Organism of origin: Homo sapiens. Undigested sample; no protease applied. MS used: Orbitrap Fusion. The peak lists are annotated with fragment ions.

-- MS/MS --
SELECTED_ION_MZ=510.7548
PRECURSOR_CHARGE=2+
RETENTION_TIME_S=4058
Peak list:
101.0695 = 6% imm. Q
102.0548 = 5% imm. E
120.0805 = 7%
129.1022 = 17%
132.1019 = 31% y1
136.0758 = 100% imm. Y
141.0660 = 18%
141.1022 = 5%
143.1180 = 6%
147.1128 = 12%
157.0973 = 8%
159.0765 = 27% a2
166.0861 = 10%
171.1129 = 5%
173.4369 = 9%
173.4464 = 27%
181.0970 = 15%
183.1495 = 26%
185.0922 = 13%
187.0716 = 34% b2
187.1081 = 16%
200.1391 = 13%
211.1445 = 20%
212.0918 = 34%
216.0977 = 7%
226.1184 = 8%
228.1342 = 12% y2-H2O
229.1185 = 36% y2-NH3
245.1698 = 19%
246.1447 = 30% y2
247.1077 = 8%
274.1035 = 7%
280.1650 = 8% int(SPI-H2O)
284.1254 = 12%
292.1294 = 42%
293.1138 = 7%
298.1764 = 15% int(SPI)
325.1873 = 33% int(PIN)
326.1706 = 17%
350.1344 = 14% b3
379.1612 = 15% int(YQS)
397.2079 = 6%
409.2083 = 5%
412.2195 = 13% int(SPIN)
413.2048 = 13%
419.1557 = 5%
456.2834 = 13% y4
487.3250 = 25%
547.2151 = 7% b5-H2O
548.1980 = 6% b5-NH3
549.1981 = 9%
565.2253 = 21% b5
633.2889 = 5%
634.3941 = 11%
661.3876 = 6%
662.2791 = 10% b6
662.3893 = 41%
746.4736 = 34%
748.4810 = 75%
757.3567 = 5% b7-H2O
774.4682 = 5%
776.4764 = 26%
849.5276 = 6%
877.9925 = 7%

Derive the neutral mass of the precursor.
1019.495 Da, obtained as 2 × (m/z − 1.00728).

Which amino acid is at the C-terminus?
That is leucine or isoleucine (L/I).

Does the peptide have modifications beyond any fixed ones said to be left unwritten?
No modification to report.

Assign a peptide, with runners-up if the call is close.
GEYQSPINL - 99%

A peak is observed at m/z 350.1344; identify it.
The peak at m/z 350.1344 belongs to b3, i.e. the first 3 residues (GEY), charge 1+.

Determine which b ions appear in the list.
b2, b3, b5 and b6.

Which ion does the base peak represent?
The signal at m/z 136.0758 corresponds to imm. Y, namely the immonium ion of tyrosine.

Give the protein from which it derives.
Carbonic anhydrase-related protein (CA8, P35219), residues 46 to 54.